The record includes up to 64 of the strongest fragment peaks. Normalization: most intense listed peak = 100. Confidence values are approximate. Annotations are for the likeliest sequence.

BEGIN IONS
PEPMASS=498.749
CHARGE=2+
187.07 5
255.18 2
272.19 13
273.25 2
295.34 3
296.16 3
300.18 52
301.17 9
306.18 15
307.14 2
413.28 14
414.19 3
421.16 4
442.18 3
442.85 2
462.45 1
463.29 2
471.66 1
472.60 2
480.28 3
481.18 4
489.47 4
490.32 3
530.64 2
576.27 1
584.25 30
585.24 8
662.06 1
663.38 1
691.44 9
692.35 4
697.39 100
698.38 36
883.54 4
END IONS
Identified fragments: 306.18 (y2), 421.16 (y3), 584.25 (y4), 697.39 (y5), 883.54 (y6), 442.18 (y6²⁺), 300.18 (b2), 413.28 (b3), 691.44 (b5), 272.19 (a2), 414.19 (b3 M+1), 585.24 (y4 M+1), 692.35 (b5 M+1), 698.38 (y5 M+1)
Best hit: LWLYDMR (near certain)
Theoretical neutral mass: 995.4899 Da | Explained intensity: 85% | Protein's organism: Chlamydomonas reinhardtii | Measured neutral mass: 995.483 Da | Stretches of unproven order: M6-R7

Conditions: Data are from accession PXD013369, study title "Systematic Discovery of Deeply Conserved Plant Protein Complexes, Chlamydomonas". The sample analysed here came from Chlamydomonas reinhardtii. Conditions of this sample: run type: fraction series; strain: UTEX 2337 (cell wall-less); material: whole cells; extract: nuclear extract (CelLytic PN kit); method: size exclusion fractionation (BioSep-SEC-s4000), Orbitrap Fusion; fraction: 34. The protein sample was treated with trypsin for digestion. Fragment masses are of low resolution, good to about 0.5 m/z.